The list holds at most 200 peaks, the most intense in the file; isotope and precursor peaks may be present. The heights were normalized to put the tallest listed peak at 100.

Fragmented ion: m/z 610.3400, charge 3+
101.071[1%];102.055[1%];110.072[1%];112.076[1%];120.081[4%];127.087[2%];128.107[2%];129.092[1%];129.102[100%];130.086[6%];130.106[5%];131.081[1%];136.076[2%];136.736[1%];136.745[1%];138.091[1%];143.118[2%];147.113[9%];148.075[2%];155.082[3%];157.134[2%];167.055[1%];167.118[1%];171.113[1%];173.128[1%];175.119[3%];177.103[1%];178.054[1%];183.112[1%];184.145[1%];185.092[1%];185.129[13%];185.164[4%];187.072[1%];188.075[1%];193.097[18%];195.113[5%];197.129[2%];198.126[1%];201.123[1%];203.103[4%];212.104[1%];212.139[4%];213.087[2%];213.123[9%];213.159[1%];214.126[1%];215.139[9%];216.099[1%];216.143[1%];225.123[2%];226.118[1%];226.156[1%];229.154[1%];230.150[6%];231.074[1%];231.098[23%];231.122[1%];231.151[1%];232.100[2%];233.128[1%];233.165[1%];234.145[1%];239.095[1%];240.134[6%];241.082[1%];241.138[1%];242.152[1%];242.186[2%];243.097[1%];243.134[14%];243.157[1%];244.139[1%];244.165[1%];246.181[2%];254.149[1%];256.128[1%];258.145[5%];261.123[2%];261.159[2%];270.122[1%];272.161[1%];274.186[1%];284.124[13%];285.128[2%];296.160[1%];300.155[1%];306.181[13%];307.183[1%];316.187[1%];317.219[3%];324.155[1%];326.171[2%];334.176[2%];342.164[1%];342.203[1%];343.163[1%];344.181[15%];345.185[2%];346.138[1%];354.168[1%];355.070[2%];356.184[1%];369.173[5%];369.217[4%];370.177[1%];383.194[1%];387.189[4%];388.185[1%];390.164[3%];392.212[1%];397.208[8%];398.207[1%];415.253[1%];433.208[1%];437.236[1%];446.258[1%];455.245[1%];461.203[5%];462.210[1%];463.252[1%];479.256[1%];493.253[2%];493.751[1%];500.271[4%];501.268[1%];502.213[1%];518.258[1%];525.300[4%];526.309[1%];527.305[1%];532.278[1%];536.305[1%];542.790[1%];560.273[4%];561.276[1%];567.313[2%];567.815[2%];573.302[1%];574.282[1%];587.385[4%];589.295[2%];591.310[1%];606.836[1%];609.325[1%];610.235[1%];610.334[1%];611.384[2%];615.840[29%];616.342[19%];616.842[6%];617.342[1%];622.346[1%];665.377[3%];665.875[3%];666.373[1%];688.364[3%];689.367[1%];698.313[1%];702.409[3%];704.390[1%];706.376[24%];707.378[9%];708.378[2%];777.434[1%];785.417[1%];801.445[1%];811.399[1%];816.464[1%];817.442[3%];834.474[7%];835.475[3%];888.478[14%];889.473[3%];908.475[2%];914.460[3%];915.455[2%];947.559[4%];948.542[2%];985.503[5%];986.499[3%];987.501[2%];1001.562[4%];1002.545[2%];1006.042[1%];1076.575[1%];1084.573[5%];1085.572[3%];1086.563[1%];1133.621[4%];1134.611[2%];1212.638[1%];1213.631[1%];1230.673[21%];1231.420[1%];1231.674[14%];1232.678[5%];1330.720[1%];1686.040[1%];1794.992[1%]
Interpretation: (cam)-VTELVPGEIKPYEAVK 75%
Precursor neutral mass: 1827.998 Da
Explained peaks: 129.102 = a1, 615.840 = y11 2+, 706.376 = y6, 231.098 = TE internal, 1230.673 = y11, 616.342 = y11 2+ isotope, 344.181 = TEL internal, 1231.674 = y11 isotope, 243.134 = EL internal, 284.124 = PGE internal, 147.113 = y1, 215.139 = EL-CO internal, 707.378 = y6 isotope, 397.208 = PGEI internal, 834.474 = y7, 240.134 = b2-H2O, 230.150 = a2, 616.842 = y11 2+ 2nd isotope, 130.086 = y1-NH3, 461.203 = PYEA internal, 1232.678 = y11 2nd isotope, 258.145 = b2, 130.106 = a1 isotope, 369.173 = b3-H2O, 387.189 = b3, 1133.621 = y10, 560.273 = PYEAV internal, 525.300 = PGEIK internal, 203.103 = TE-CO internal, 185.164 = LV-CO internal, 947.559 = y8, 500.271 = b4, 155.082 = PG internal, 390.164 = PYE internal, 317.219 = y3, 817.442 = y7-NH3, 688.364 = y6-H2O, 665.875 = y12 2+ isotope, 835.475 = y7 isotope, 665.377 = y12 2+, 345.185 = TEL internal isotope, 143.118 = AV-CO internal, 197.129 = VP internal, 246.181 = y2, 567.313 = y10 2+, 285.128 = PGE internal isotope, 326.171 = TEL-H2O internal, 225.123 = EL-H2O internal, 242.186 = IK internal, 708.378 = y6 2nd isotope, 232.100 = TE internal isotope, 127.087 = PG-CO internal, 136.076 = immonium Y, 567.815 = y10 2+ isotope, 261.123 = PY internal, 213.087 = TE-H2O internal, 462.210 = PYEA internal isotope, 213.159 = LV internal, 398.207 = PGEI internal isotope, 233.128 = PY-CO internal, 244.139 = EL internal isotope, 102.055 = immonium E, 446.258 = y4, 300.155 = GEI internal, 606.836 = y11-H2O 2+, 591.310 = y5-H2O, 617.342 = y11 2+ 3rd isotope, 518.258 = KPYE internal, 561.276 = PYEAV internal isotope, 370.177 = b3-H2O isotope, 216.143 = EL-CO internal isotope, 689.367 = y6-H2O isotope, 342.203 = ELV internal, 187.072 = GE internal, 777.434 = y14-H2O 2+, 383.194 = VPGE internal, 254.149 = VPG internal, 229.154 = y2-NH3, 226.156 = KP internal, 666.373 = y12 2+ 2nd isotope, 816.464 = y7-H2O, 171.113 = AV internal, 241.138 = b2-H2O isotope, 296.160 = y5-H2O 2+

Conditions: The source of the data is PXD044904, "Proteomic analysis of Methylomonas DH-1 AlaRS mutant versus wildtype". Taxon: Methylomonas sp. Cell lysate proteins (100 µg) in TEAB reduced with DTT, alkylated with IAA, trypsin-digested, desalted on Oasis HLB; nanoLC on PepMap C18 50 cm, 130 min gradient; Q Exactive Plus positive mode, data-dependent top 12. The sample: strain: DH-1; material: cells; medium: nitrate mineral salts medium with 20% methane. The digesting enzyme was trypsin. Spectra were acquired by HCD fragmentation; the instrument was Q Exactive Plus.